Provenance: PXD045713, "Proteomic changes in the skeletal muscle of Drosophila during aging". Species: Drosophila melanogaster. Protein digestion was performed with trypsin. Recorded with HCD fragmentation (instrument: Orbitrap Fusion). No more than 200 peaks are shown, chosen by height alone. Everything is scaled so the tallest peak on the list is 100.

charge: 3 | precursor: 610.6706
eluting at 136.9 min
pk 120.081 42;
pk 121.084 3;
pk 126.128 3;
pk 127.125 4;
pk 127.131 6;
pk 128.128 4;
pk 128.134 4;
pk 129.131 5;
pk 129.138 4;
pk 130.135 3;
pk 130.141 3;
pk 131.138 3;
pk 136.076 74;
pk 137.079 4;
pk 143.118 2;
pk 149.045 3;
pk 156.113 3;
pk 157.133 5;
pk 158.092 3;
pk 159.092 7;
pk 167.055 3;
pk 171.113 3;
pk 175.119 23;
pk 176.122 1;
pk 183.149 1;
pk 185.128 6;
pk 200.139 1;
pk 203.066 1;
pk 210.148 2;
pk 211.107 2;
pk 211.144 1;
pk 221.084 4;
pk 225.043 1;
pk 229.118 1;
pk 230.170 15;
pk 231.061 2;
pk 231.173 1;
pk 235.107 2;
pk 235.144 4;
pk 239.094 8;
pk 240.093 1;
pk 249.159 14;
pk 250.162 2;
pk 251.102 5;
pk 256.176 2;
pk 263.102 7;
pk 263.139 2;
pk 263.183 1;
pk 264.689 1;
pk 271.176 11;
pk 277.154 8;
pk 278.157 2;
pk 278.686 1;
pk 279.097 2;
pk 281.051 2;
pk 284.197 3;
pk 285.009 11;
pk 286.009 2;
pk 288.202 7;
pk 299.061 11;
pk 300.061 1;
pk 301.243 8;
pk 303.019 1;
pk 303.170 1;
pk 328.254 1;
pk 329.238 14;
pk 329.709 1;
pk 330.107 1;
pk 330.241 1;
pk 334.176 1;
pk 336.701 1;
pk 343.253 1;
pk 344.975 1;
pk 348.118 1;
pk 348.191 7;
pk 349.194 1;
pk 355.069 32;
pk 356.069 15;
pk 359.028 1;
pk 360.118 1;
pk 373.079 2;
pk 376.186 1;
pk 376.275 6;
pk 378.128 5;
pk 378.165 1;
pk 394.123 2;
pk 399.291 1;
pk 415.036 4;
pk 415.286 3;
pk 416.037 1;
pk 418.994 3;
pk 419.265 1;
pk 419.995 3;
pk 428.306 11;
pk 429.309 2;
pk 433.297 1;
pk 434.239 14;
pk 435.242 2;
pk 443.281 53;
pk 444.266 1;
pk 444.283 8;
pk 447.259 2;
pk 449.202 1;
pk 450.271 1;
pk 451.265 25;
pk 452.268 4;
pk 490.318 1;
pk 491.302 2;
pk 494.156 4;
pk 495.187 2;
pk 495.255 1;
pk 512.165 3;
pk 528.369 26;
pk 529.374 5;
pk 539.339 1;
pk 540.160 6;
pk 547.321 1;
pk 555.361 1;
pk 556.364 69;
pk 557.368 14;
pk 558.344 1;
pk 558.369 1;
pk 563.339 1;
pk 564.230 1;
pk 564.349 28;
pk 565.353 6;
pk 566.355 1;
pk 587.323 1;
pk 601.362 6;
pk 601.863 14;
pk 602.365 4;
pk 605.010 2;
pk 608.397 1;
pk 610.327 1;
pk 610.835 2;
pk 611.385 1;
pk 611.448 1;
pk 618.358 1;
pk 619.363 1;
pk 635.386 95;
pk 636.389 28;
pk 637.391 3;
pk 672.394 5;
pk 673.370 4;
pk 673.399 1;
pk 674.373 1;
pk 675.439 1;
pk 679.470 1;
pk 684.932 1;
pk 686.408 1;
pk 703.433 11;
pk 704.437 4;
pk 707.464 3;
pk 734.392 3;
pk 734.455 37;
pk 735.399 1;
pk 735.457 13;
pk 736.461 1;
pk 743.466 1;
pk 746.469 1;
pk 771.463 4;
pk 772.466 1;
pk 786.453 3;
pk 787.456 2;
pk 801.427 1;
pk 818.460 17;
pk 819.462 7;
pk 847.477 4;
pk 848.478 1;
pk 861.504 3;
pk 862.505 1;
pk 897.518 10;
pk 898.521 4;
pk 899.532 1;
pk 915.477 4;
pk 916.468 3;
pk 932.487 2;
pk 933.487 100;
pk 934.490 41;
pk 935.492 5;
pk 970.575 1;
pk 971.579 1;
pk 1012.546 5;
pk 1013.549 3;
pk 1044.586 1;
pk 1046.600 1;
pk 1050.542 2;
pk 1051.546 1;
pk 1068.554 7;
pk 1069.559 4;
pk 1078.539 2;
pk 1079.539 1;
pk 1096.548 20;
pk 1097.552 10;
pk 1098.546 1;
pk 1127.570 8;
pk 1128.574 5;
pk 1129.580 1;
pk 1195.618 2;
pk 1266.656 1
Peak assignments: 175.119 y(1), 288.202 y(2), 451.265 y(3), 564.349 y(4), 635.386 y(5), 734.455 y(6), 897.518 y(7), 1012.546 y(8), 1127.570 y(9), 329.238 b(1), 443.281 b(2), 556.364 b(3), 703.433 b(4), 818.460 b(5), 933.487 b(6), 1096.548 b(7), 1195.618 b(8), 1266.656 b(9), 158.092 y(1)-NH3, 271.176 y(2)-NH3, 434.239 y(3)-NH3, 547.321 y(4)-NH3, 618.358 y(5)-NH3, 539.339 b(3)-NH3, 686.408 b(4)-NH3, 801.427 b(5)-NH3, 915.477 b(6)-H2O, 916.468 b(6)-NH3, 1078.539 b(7)-H2O, 301.243 a(1), 415.286 a(2), 528.369 a(3), 675.439 a(4), 1068.554 a(7), 143.118 VA-CO internal, 157.133 AI-CO internal, 171.113 VA internal, 185.128 AI internal, 203.066 DD-CO internal, 231.061 DD internal, 235.107 FD-CO internal, 235.144 YV-CO internal, 249.159 IY-CO internal, 251.102 DY-CO internal, 263.102 FD internal, 263.139 YV internal, 277.154 IY internal, 279.097 DY internal, 284.197 VAI internal, 334.176 YVA internal, 348.191 AIY internal, 376.186 IFD internal, 378.128 FDD internal, 378.165 DYV internal, 394.123 DDY internal, 447.259 YVAI internal, 449.202 DYVA internal, 120.081 imm(F), 136.076 imm(Y), 230.170 whole tag, 126.128 reporter ion, 127.125 reporter ion, 127.131 reporter ion, 128.128 reporter ion, 128.134 reporter ion, 129.131 reporter ion, 129.138 reporter ion, 130.135 reporter ion, 130.141 reporter ion, 131.138 reporter ion, 121.084 imm(F) M+1, 137.079 imm(Y) M+1, 176.122 y(1) M+1, 231.173 whole tag M+1, 250.162 IY-CO internal M+1, 278.157 IY internal M+1, 330.241 b(1) M+1, 349.194 AIY internal M+1, 435.242 y(3)-NH3 M+1, 444.283 b(2) M+1, 452.268 y(3) M+1, 529.374 a(3) M+1, 557.368 b(3) M+1, 558.369 b(3) M+2, 565.353 y(4) M+1, 566.355 y(4) M+2, 619.363 y(5)-NH3 M+1, 636.389 y(5) M+1, 637.391 y(5) M+2, 704.437 b(4) M+1, 735.457 y(6) M+1, 736.461 y(6) M+2, 819.462 b(5) M+1, 898.521 y(7) M+1, 899.532 y(7) M+2, 934.490 b(6) M+1, 935.492 b(6) M+2, 1013.549 y(8) M+1, 1069.559 a(7) M+1, 1079.539 b(7)-H2O M+1, 1097.552 b(7) M+1, 1098.546 b(7) M+2, 1128.574 y(9) M+1, 1129.580 y(9) M+2
Putative peptide: [TMT6plex]-VNIFDDYVAIYIR
ID confidence: very strong, 99%
Modifications: a TMT 6/10/11-plex tag on the N-terminus
Formula: C84[13C]4H133N18[15N]O23
Calculated monoisotopic mass: 1828.9926 Da
Precursor mass error: -1.4 ppm
Intensity explained: 80%
Backbone bonds with an ion: 12 of 12
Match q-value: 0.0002
Protein: Bent, isoform F (bt, D1YSG0)
Protein positions: 7399-7411
Protein's organism: Drosophila melanogaster
Measured neutral mass: 1828.990 Da